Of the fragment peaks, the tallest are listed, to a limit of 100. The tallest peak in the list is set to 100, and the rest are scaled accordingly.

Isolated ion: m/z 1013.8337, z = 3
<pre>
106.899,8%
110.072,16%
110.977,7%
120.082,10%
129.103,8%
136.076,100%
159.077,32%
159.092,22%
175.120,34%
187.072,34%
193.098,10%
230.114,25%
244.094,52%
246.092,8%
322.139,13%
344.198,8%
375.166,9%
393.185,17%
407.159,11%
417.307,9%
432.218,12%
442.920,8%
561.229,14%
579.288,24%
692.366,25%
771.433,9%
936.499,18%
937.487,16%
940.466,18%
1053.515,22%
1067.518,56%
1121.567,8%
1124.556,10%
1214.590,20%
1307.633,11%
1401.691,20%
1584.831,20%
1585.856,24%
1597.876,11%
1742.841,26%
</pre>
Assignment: DAGYTALTLPASHGGGGISVYDMLLFQER
Certainty: 90%
Chemical formula: C135H207N35O43S
Error: -0.5 ppm
Share of listed intensity explained: 58%
Backbone bonds with an ion: 10 of 28
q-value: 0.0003
Protein: Putative acyl-CoA dehydrogenase YdbM (ydbM, P96608)
Species: Bacillus subtilis
Measured neutral mass: 3038.479 Da
Assignments:
mz,ion
175.120,y1
432.218,y3
579.288,y4
692.366,y5
936.499,y7
1214.590,y9
1067.518,y20++
187.072,b2
244.094,b3
407.159,b4
561.229,b6-H2O
159.077,a2
322.139,GYT internal
110.072,imm(H)
120.082,imm(F)
136.076,imm(Y)

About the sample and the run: The sample is from Bacillus subtilis subsp. subtilis str. 168. Conditions of this sample: strain: 168. Digested with trypsin. The instrument was Q Exactive.